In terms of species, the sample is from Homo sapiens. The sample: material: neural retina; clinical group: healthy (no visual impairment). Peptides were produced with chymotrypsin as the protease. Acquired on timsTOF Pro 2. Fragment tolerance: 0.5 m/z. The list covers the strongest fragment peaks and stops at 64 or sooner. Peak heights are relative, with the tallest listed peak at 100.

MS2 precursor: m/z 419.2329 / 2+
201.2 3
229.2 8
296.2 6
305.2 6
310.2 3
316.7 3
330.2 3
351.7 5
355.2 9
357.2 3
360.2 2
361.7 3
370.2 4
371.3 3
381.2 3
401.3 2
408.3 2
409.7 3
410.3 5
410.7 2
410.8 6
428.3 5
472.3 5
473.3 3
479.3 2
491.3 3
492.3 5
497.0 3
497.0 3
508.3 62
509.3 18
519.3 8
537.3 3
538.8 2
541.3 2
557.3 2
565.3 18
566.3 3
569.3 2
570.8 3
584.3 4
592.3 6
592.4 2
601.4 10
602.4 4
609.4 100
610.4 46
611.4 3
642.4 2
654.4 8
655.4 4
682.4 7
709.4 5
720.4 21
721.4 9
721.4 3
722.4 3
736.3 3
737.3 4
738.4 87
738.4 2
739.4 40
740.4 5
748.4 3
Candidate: VETPRVH (0.99)
Elemental formula: C36H60N12O11 | Calculated mass: 836.4505 Da | Precursor error: +0.9 ppm | Share of listed intensity explained: 62% | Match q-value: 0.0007 | Organism: Homo sapiens | Residues the ladder does not order: P4-V6
Fragment assignments: 201.2 is a2, 229.2 is b2, 330.2 is b3, 491.3 is y4-NH3, 508.3 is y4, 509.3 is y4 M+1, 565.3 is b5-H2O, 592.3 is y5-NH3, 609.4 is y5, 610.4 is y5 M+1, 682.4 is b6, 720.4 is y6-H2O, 738.4 is y6